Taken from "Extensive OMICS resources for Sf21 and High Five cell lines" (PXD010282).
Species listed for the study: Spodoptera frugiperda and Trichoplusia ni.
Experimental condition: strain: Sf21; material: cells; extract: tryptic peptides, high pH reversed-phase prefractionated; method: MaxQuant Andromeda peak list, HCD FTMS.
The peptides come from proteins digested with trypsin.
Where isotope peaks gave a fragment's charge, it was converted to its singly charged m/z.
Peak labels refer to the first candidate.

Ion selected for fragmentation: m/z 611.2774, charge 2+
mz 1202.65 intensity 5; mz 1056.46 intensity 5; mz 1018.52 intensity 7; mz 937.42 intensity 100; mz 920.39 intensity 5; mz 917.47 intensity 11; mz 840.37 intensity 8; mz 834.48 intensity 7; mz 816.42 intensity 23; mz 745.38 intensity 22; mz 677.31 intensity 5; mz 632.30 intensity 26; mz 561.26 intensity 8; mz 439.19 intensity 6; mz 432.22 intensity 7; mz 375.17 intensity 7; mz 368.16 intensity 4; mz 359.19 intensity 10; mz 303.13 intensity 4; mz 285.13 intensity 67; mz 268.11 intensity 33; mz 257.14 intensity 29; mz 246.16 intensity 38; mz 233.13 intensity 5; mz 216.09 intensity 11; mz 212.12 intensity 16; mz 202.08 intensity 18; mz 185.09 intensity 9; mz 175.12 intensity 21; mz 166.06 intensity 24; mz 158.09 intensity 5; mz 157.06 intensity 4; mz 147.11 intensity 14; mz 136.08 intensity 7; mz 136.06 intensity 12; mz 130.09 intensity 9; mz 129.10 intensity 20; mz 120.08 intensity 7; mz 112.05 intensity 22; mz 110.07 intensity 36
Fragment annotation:
- y1 +R, 175.12
- y3 +QE, 432.22
- y5 +NM, 677.31
- y6 +Y, 840.37
- y7 +P, 937.42
- b2 +FH, 285.13
- y1-NH3, 158.09
- y7-NH3, 920.39
- y8-H2O, 1056.46
- a2, 257.14
- internal PYN, 375.17
- Imm-H, 110.07
- Imm-F, 120.08
- Imm-Y, 136.08
Match: FHPYNMQER (confidence 99%)
Formula: C54H76N16O15S
Theoretical neutral mass: 1220.5397 Da
Residues whose order the peaks leave open: F1-H2, N5-M6, Q7-E8